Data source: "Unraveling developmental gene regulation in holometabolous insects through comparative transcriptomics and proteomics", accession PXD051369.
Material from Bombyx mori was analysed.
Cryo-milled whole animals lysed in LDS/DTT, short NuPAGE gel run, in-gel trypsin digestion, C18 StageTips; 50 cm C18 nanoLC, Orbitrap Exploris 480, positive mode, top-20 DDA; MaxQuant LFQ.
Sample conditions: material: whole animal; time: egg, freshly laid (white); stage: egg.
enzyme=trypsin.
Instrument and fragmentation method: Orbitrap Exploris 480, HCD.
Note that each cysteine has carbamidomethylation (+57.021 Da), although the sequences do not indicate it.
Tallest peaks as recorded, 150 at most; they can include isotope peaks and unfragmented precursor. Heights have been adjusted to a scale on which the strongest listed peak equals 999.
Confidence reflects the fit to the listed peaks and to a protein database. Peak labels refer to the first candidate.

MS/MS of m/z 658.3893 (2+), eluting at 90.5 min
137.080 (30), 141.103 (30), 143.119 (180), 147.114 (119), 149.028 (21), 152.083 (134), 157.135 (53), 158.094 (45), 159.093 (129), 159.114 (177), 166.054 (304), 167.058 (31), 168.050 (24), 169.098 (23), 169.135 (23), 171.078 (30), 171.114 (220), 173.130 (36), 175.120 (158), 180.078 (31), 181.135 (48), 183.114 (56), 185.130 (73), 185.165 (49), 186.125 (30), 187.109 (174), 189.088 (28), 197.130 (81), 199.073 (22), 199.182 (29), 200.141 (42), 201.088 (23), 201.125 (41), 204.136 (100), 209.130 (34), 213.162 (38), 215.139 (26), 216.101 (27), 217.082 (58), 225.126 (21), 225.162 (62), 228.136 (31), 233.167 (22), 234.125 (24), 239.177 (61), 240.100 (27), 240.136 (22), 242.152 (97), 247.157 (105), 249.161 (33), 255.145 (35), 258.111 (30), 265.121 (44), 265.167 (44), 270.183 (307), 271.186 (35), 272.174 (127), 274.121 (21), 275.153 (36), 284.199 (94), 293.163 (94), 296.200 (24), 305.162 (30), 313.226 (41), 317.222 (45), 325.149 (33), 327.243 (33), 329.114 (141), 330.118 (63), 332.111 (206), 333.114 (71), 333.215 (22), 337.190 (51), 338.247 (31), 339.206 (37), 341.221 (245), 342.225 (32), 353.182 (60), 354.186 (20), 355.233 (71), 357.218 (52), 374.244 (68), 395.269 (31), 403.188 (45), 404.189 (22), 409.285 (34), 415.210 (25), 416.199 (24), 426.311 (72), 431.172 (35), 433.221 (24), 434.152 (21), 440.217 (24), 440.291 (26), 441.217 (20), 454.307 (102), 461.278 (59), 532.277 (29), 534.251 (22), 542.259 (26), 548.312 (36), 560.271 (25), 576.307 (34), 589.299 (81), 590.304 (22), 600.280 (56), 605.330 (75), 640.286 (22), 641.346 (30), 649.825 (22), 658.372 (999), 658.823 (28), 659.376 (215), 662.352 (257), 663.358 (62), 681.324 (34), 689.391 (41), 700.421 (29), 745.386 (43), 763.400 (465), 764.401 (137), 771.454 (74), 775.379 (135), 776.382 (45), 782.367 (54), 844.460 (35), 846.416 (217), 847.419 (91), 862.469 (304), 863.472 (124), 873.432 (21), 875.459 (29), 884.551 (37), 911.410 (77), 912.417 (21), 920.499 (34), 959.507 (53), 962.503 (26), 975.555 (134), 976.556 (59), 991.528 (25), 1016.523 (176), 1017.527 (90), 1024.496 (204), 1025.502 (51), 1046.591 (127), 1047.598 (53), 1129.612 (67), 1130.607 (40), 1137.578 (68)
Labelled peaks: 147.114 = y1 | 204.136 = y2 | 317.222 = y3 | 374.244 = y4 | 461.278 = y5 | 548.312 = y6 | 605.330 = y7 | 662.352 = y8 | 763.400 = y9 | 862.469 = y10 | 975.555 = y11 | 1046.591 = y12 | 171.114 = b2 | 270.183 = b3 | 341.221 = b4 | 454.307 = b5 | 186.125 = y2-H2O | 187.109 = y2-NH3 | 357.218 = y4-NH3 | 745.386 = y9-H2O | 844.460 = y10-H2O | 143.119 = a2 | 313.226 = a4 | 426.311 = a5 | 216.101 = TGG internal | 228.136 = GLG internal | 284.199 = LVA internal | 271.186 = b3 iso1 | 342.225 = b4 iso1 | 663.358 = y8 iso1 | 764.401 = y9 iso1 | 863.472 = y10 iso1 | 976.556 = y11 iso1 | 1047.598 = y12 iso1
Ranking:
- GLVALVTGGSSGLGK	0.99
Modifications: none | Elemental formula: C57H102N16O19 | Monoisotopic mass: 1314.7507 Da | Precursor mass error: +10.1 ppm | Matched intensity: 35% | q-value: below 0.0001 | Organism: Bombyx mori | Observed mass: 1314.764 Da | Order not shown by the fragments: G1-L2